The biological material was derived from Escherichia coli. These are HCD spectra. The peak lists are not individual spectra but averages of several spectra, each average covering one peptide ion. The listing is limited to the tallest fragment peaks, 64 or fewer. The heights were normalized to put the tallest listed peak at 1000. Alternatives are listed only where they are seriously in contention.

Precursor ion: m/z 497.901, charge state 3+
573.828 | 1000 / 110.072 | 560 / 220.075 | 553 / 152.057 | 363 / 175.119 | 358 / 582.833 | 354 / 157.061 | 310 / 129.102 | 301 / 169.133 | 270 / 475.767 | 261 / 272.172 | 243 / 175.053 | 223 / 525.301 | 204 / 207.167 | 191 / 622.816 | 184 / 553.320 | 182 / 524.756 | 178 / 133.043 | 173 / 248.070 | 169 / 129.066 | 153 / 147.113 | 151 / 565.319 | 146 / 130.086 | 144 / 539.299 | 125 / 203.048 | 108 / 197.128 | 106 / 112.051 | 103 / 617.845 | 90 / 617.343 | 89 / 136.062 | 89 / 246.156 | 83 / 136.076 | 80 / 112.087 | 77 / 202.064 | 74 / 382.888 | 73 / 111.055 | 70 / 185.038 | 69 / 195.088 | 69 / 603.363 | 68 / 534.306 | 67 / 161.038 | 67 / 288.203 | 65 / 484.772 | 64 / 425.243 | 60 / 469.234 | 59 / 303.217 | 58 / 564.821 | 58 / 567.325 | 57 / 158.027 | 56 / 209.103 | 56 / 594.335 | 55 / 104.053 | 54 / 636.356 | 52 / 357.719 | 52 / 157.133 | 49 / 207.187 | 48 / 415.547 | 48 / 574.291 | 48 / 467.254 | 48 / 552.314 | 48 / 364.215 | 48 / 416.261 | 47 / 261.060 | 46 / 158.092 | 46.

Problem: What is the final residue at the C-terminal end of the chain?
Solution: R = arginine.

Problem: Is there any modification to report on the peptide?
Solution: Yes, carbamidomethylation on C1 and phosphorylation on T8.

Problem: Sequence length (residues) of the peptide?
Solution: Its length is 12 residues.

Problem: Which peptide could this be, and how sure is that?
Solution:
* C(cam)SPVTGRT(ph)HQIR, very likely
* C(cam)SPVT(ph)GRTHQIR, long shot

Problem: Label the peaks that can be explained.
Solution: 110.072 = Imm-H; 112.087 = Imm-R-NH3; 133.043 = a1; 158.092 = y1-NH3; 169.133 = int(PV-CO); 175.119 = y1; 197.128 = int(PV); 220.075 = a2; 248.070 = b2; 288.203 = y2; 415.547 = y10^3; 416.261 = y3; 425.243 = y7-H3PO4^2; 475.767 = y8-H3PO4^2; 524.756 = y8^2; 525.301 = y9-H3PO4^2; 553.320 = y4; 573.828 = y10-H3PO4^2; 574.291 = y9^2; 617.343 = y11-H3PO4^2; 617.845 = y11-H3PO4^2+i; 622.816 = y10^2; 636.356 = y5-H3PO4